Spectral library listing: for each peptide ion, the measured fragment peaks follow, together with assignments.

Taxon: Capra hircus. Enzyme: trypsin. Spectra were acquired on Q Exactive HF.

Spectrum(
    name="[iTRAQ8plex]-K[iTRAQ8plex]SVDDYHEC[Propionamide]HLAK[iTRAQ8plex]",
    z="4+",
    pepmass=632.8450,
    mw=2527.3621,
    mz=np.array([102.055,110.071,136.076,139.087,141.092,145.100,147.059,147.109,149.117,157.097,159.103,163.112,165.118,201.183,203.184,205.191,219.193,221.194,223.156,223.200,251.151,267.108,284.116,301.130,305.208,312.115,333.167,369.256,386.751,412.774,423.148,425.198,430.172,441.158,448.312,451.314,473.772,485.267,519.819,522.352,528.275,528.616,551.287,568.324,576.965,577.333,622.650,635.435,644.864,658.864,688.358,713.410,713.892,727.395,772.496,791.917,826.421,849.462,865.436,879.435,933.469,1007.553,1153.656,1316.710]),
    y=np.array([0.03,1.00,0.05,0.05,0.08,0.05,0.03,0.11,0.06,0.04,0.10,0.05,0.05,0.19,0.26,0.14,0.13,0.17,0.04,0.08,0.04,0.03,0.05,0.04,0.09,0.06,0.03,0.13,0.04,0.04,0.03,0.03,0.04,0.03,0.04,0.16,0.02,0.04,0.10,0.27,0.06,0.04,0.03,0.03,0.05,0.39,0.06,0.14,0.06,0.22,0.03,0.07,0.05,0.06,0.06,0.09,0.03,0.05,0.03,0.03,0.03,0.03,0.04,0.03]),
    ann=["Imm-E","Imm-H","Imm-Y","","","","","","","","","","","","","","","","int(HL-CO)","","int(HL)","int(HE)","","int(YH)","intact tag","","","b1++","y4++","b2++","","","int(YHE)","","","y1","y5++","b7+++","b4++","y2","b8+++","","","b5-H2O++","","b5++","","y3","","b6++","y8++","","","b7++","y4","b8++","","","","","","","b5","b6"]
)
Chance of being right: 0.90